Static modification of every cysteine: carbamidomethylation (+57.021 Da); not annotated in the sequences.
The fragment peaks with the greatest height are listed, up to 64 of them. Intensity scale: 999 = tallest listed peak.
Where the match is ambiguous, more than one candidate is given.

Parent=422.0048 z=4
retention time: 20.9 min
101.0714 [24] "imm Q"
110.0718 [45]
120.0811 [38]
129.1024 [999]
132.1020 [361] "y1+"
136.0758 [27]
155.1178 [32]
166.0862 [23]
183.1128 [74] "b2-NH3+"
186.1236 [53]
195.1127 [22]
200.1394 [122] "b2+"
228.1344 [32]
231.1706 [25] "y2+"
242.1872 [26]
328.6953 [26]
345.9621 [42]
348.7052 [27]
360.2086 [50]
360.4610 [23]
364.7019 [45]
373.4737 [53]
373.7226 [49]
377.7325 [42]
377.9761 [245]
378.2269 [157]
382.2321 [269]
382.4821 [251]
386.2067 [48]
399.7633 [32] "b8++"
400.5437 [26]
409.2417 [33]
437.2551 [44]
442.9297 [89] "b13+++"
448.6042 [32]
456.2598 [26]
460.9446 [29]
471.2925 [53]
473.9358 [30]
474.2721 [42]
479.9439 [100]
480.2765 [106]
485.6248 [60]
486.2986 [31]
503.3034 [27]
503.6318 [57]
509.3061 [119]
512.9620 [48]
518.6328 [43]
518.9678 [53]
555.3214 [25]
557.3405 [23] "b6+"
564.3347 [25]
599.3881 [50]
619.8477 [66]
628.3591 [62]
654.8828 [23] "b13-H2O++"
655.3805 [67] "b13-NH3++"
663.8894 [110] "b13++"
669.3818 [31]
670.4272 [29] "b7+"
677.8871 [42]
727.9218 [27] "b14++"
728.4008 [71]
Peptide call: AKATGKLKPTSKDQVL (high, 90%)
Elemental formula: C74H133N21O23
Share of listed intensity explained: 20%
Bond coverage: 7 of 15
Source protein: Cytoskeleton-associated protein 5 (CKAP5, Q14008)
Protein's organism: Homo sapiens
Order taken from the database: A1-K2, A3-K6, P9-D13

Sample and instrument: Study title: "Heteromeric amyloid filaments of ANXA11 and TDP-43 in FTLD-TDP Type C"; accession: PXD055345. The sample was taken from Homo sapiens. Sample details: material: prefrontal cortex, sarkosyl-insoluble filament extract; clinical group: FTLD-TDP type C; extract: sarkosyl-insoluble, chymotrypsin digest; fraction: 4. The protein sample was treated with chymotrypsin for digestion. Data were collected with HCD fragmentation on Q Exactive Plus.